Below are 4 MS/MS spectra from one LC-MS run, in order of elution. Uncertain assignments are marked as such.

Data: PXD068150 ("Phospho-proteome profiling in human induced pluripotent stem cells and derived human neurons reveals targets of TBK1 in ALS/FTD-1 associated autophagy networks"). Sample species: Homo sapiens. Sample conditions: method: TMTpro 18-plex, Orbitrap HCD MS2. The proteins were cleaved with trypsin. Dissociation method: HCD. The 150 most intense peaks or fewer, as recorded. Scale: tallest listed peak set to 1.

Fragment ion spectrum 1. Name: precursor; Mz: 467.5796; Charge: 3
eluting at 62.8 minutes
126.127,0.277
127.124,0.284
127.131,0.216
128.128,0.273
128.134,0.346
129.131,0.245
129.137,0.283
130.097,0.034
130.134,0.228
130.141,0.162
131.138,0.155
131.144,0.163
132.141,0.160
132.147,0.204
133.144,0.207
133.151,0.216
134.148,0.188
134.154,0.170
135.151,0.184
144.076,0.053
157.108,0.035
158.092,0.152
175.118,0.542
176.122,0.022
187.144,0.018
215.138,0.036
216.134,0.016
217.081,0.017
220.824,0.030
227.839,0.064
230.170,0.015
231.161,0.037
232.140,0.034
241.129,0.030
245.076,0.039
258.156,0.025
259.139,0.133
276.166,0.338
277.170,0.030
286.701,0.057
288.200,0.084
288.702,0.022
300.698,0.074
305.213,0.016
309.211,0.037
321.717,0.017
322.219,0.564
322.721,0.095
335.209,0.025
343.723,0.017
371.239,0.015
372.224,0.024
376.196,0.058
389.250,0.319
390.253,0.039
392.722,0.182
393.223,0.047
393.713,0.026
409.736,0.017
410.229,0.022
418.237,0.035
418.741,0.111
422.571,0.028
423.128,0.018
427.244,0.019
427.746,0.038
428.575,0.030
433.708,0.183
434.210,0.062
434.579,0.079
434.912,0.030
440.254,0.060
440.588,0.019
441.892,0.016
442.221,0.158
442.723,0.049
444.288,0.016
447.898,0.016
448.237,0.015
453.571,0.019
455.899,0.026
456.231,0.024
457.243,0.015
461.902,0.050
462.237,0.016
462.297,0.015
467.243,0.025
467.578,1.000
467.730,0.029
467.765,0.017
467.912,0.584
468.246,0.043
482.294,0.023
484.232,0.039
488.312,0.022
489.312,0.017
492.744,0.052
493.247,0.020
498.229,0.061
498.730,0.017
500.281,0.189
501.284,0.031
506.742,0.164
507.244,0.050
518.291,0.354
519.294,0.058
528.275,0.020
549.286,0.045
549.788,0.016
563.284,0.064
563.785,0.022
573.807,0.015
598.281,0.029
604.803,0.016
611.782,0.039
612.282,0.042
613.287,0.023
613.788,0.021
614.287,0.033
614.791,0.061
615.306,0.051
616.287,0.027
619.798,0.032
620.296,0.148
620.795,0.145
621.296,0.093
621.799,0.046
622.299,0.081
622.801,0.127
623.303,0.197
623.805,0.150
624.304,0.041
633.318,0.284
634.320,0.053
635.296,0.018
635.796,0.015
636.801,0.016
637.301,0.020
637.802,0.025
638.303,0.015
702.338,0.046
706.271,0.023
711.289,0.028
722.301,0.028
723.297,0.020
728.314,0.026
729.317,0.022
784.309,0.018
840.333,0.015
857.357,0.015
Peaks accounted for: 175.12: y1 +R, 276.17: y2 +T, 389.25: y3 +L, 518.29: y4 +E, 633.32: y5 +D, 784.31: y6 +C(+47.98), 231.16: b1++ +(+304.21)-R, 309.21: b2++ +R, 442.22: b4++ +C(+47.98)D, 506.74: b5++ +E, 563.28: b6++ +L, 157.11: y1-H2O, 158.09: y1-NH3, 258.16: y2-H2O, 259.14: y2-NH3, 371.24: y3-H2O, 372.22: y3-NH3, 500.28: y4-H2O, 615.31: y5-H2O, 616.29: y5-NH3, 300.70: b2-NH3++, 376.20: b3-NH3++, 433.71: b4-NH3++, 498.23: b5-NH3++, 604.80: b7-H2O++, 461.90: precursor-NH3+++, 467.58: precursor+++, 187.14: internal LT-CO, 215.14: internal LT, 217.08: internal DE-CO, 245.08: internal DE, 423.13: internal RC(+47.98)D, 305.21: tag ion, 126.13: reporter, 127.12: reporter, 127.13: reporter, 128.13: reporter, 128.13: reporter, 129.13: reporter, 129.14: reporter, 130.13: reporter, 130.14: reporter, 131.14: reporter, 131.14: reporter, 132.14: reporter, 132.15: reporter, 133.14: reporter, 133.15: reporter, 134.15: reporter, 134.15: reporter, 135.15: reporter, 176.12: y1 M+1, 277.17: y2 M+1, 390.25: y3 M+1, 434.21: b4-NH3++ M+1, 442.72: b4++ M+1, 462.24: precursor-NH3+++ M+1, 467.91: precursor+++ M+1, 468.25: precursor+++ M+2, 498.73: b5-NH3++ M+1, 501.28: y4-H2O M+1, 507.24: b5++ M+1, 519.29: y4 M+1, 563.79: b6++ M+1, 634.32: y5 M+1
Candidate peptides:
- (+304.21)-RRC(+47.98)DELTR - 0.90
Explained intensity: 70%; Protein: Probable ATP-dependent RNA helicase DDX5 (DDX5, P17844); Location: 352-359; Taxon: Homo sapiens

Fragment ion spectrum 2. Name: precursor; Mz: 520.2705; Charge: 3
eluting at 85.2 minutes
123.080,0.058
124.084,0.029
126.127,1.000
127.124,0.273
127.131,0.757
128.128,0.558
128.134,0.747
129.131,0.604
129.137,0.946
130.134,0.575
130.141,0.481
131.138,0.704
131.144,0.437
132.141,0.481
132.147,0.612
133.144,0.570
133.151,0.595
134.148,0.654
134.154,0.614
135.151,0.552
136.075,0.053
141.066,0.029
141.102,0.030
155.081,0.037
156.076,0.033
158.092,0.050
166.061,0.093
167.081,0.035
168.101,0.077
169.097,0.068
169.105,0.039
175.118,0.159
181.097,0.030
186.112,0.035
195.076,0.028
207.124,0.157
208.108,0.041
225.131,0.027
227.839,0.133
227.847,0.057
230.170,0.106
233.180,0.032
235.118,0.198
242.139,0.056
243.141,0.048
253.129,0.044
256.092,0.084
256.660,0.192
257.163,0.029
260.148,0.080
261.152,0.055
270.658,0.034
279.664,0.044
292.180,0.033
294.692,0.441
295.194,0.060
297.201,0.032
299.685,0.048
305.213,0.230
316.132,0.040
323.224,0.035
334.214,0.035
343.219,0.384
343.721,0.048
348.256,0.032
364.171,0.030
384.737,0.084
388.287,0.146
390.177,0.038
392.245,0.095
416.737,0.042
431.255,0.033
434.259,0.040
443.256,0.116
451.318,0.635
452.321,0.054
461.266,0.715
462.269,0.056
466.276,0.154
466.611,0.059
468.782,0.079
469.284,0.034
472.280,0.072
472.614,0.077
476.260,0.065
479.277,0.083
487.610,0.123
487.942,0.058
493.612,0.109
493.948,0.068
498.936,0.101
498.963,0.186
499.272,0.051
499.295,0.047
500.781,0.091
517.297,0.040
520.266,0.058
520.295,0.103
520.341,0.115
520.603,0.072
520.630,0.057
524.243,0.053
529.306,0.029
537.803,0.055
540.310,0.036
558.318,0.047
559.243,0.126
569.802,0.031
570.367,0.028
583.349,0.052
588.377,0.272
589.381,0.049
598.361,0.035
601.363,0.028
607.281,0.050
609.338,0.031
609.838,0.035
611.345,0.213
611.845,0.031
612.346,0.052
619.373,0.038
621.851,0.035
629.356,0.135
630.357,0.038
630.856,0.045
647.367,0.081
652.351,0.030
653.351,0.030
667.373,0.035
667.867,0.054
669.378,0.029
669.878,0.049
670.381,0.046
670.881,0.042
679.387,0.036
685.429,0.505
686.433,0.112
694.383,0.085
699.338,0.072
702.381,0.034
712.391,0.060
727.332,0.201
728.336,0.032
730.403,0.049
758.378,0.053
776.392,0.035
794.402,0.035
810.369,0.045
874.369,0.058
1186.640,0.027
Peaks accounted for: 451.32: y1 +K(+304.21), 588.38: y2 +H, 294.69: y2++, 685.43: y3 +P, 343.22: y3++, 416.74: y4++ +M(+15.99), 500.78: y6++ +PA, 392.25: b1 +(+304.21)-S, 559.24: b2 +S(+79.97), 727.33: b4 +PA, 874.37: b5 +M(+15.99), 570.37: y2-H2O, 384.74: y4-CH4SO++, 468.78: y6-CH4SO++, 461.27: b2-H3PO4, 558.32: b3-H3PO4, 629.36: b4-H3PO4, 776.39: b5-H3PO4, 810.37: b5-CH4SO, 699.34: a4, 487.61: precursor-H3PO4+++, 498.94: precursor-CH4SO+++, 520.27: precursor+++, 141.10: internal PA-CO, 169.10: internal PA, 207.12: internal PH-CO, 235.12: internal PH, 316.13: internal PAM(+15.99), 305.21: tag ion, 126.13: reporter, 127.12: reporter, 127.13: reporter, 128.13: reporter, 128.13: reporter, 129.13: reporter, 129.14: reporter, 130.13: reporter, 130.14: reporter, 131.14: reporter, 131.14: reporter, 132.14: reporter, 132.15: reporter, 133.14: reporter, 133.15: reporter, 134.15: reporter, 134.15: reporter, 135.15: reporter, 295.19: y2++ M+1, 343.72: y3++ M+1, 452.32: y1 M+1, 462.27: b2-H3PO4 M+1, 469.28: y6-CH4SO++ M+1, 487.94: precursor-H3PO4+++ M+1, 499.27: precursor-CH4SO+++ M+1, 520.60: precursor+++ M+1, 589.38: y2 M+1, 630.36: b4-H3PO4 M+1, 686.43: y3 M+1, 728.34: b4 M+1
Candidate peptides:
- (+304.21)-SS(+79.97)PAM(+15.99)PHK(+304.21) - 0.99
Explained intensity: 76%; Protein: TRAF2 and NCK-interacting protein kinase (TNIK, Q9UKE5); Location: 547-554; Taxon: Homo sapiens

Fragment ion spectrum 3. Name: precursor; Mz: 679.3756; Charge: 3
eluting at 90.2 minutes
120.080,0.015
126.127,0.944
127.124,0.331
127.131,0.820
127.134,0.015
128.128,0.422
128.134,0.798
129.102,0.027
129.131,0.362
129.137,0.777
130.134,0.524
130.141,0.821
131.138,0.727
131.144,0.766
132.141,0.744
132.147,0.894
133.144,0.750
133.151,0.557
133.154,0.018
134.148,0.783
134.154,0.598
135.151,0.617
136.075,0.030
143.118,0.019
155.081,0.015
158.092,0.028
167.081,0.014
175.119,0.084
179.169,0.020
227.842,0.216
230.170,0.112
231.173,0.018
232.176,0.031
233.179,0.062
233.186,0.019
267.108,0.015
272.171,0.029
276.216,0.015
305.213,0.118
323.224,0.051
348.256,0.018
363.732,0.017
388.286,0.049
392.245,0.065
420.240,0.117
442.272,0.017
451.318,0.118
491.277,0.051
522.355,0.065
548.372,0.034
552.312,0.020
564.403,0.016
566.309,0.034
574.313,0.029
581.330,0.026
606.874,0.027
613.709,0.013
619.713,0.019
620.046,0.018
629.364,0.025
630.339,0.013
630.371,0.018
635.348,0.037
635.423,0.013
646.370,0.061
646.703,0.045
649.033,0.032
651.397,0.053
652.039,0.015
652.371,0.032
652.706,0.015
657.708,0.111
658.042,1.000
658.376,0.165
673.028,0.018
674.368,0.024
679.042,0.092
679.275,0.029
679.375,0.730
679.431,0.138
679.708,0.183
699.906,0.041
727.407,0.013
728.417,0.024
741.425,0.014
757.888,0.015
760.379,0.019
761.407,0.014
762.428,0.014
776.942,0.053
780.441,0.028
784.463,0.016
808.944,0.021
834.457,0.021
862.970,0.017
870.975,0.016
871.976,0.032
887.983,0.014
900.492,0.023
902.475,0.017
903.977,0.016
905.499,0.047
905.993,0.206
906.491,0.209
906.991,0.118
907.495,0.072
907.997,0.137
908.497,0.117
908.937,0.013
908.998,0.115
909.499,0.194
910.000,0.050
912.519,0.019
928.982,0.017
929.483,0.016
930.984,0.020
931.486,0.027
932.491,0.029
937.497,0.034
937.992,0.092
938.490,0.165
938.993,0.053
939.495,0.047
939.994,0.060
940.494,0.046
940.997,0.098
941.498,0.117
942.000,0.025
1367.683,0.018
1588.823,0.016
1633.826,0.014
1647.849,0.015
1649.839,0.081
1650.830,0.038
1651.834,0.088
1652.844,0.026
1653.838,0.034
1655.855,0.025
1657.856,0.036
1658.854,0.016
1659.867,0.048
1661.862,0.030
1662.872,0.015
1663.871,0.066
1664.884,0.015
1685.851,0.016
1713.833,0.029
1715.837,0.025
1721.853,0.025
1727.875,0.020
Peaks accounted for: 451.32: y1 +K(+304.21), 522.36: y2 +A, 651.40: y3 +E, 780.44: y4 +E, 606.87: y5++ +K(+304.21), 699.91: y7++ +GE, 808.94: y9++ +AM(+15.99), 420.24: b1 +(+304.21)-D, 491.28: b2 +A, 757.89: b8++, 762.43: y4-H2O, 776.94: y9-CH4SO++, 574.31: b3-CH4SO, 760.38: b5-CH4SO, 392.25: a1, 658.04: precursor-CH4SO+++, 679.38: precursor+++, 305.21: tag ion, 126.13: reporter, 127.12: reporter, 127.13: reporter, 127.13: reporter, 128.13: reporter, 128.13: reporter, 129.13: reporter, 129.14: reporter, 130.13: reporter, 130.14: reporter, 131.14: reporter, 131.14: reporter, 132.14: reporter, 132.15: reporter, 133.14: reporter, 133.15: reporter, 133.15: reporter, 134.15: reporter, 134.15: reporter, 135.15: reporter, 658.38: precursor-CH4SO+++ M+1, 679.71: precursor+++ M+1
Candidate peptides:
- (+304.21)-DAM(+15.99)GEK(+304.21)EEAK(+304.21) - 0.90
Explained intensity: 76%; Protein: Nuclear autoantigenic sperm protein (NASP, P49321); Location: 149-158; Taxon: Homo sapiens

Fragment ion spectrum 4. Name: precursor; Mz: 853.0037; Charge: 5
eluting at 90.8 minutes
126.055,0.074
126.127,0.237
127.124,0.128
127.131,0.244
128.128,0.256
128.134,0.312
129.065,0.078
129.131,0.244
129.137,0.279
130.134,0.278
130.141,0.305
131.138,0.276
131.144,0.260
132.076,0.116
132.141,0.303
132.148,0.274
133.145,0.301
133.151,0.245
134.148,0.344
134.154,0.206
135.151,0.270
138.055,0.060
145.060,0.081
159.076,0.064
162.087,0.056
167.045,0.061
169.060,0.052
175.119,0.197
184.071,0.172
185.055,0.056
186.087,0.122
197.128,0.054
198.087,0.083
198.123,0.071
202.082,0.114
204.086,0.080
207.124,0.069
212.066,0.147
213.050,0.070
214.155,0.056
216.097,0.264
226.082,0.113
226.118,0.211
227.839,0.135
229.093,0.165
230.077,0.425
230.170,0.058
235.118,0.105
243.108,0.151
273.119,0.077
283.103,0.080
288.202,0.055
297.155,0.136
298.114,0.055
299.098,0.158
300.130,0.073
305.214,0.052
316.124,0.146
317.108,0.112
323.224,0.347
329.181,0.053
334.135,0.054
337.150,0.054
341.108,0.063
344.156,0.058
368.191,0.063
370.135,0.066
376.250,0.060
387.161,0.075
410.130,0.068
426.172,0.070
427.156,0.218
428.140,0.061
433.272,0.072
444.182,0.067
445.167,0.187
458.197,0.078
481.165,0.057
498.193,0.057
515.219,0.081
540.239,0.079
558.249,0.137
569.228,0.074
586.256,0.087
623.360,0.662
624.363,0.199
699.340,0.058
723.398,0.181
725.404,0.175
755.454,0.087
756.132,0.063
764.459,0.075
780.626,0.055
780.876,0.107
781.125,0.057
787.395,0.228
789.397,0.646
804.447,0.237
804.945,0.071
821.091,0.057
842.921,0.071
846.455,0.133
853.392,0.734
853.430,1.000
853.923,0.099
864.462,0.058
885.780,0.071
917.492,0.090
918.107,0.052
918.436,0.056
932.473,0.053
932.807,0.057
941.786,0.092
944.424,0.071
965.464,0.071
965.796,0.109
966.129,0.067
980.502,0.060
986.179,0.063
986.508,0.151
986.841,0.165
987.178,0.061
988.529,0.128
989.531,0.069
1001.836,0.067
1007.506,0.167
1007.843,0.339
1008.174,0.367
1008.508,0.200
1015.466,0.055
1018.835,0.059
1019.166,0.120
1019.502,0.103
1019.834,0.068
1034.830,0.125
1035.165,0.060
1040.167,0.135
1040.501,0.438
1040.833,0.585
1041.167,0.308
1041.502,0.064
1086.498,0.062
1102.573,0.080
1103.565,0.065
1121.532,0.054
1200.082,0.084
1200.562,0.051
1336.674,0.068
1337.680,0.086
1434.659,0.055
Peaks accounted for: 175.12: y1 +R, 288.20: y2 +L, 623.36: y5 +PHT, 944.42: y8 +GPS(+79.97), 1015.47: y9 +A, 1086.50: y10 +A, 1434.66: y13 +PHN, 846.46: y8-H3PO4, 917.49: y9-H3PO4, 988.53: y10-H3PO4, 1102.57: y11-H3PO4, 1336.67: y13-H3PO4, 305.21: tag ion, 126.13: reporter, 127.12: reporter, 127.13: reporter, 128.13: reporter, 128.13: reporter, 129.13: reporter, 129.14: reporter, 130.13: reporter, 130.14: reporter, 131.14: reporter, 131.14: reporter, 132.14: reporter, 132.15: reporter, 133.15: reporter, 133.15: reporter, 134.15: reporter, 134.15: reporter, 135.15: reporter, 624.36: y5 M+1, 989.53: y10-H3PO4 M+1, 1337.68: y13-H3PO4 M+1
Candidate peptides:
- (+304.21)-NN(+0.98)SQIASGQNQPQAAAGSHQLSM(+15.99)GQPHNAAGPS(+79.97)PHTLR - 0.15
- (+304.21)-NNSQIASGQN(+0.98)QPQAAAGSHQLSM(+15.99)GQPHNAAGPS(+79.97)PHTLR - 0.10
- (+304.21)-N(+0.98)NSQIASGQNQPQAAAGSHQLSM(+15.99)GQPHNAAGPS(+79.97)PHTLR - 0.10